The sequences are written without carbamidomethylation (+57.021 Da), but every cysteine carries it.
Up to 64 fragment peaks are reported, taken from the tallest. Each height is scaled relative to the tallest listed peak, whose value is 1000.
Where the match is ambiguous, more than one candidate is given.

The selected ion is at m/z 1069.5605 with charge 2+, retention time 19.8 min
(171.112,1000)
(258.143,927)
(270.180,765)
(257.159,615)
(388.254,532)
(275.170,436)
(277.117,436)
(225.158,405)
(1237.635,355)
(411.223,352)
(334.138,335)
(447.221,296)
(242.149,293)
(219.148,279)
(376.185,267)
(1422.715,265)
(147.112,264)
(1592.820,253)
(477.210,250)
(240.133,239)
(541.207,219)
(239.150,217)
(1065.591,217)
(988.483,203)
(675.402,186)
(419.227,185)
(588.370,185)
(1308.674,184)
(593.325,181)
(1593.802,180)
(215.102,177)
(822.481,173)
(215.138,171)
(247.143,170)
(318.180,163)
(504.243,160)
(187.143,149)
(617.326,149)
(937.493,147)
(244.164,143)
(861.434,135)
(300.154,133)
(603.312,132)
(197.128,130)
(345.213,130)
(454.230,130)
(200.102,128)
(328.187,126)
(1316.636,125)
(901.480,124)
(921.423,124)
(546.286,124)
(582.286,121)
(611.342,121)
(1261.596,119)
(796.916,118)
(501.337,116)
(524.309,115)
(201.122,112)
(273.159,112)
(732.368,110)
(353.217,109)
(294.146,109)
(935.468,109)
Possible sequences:
1) VAVFEGLNAGDKDFSSIIQK 0.99
Theoretical neutral mass: 2137.1055 Da
Backbone bonds with an ion: 17 of 19
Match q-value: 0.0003
Marked peaks:
- y1, 147.11
- b2, 171.11
- int SI, 201.12
- int VF-28, 219.15
- int IQ, 242.15
- int VF, 247.14
- y2-18, 257.16
- y2-17, 258.14
- b3, 270.18
- y2, 275.17
- int FE, 277.12
- int EGL, 300.15
- int AVF, 318.18
- int FEG, 334.14
- int VFE, 376.19
- y3, 388.25
- int AVFE, 447.22
- y4, 501.34
- b5, 546.29
- y5, 588.37
- b6, 603.31
- y6, 675.40
- y15^2+, 796.92
- y16^2+, 861.43
- b9, 901.48
- y8, 937.49
- y9, 1065.59
- y11, 1237.64
- y12, 1308.67
- b13, 1316.64
- y13, 1422.72
- y15, 1592.82

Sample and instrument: Protease: trypsin. Acquisition details: instrument Q Exactive, fragmentation HCD.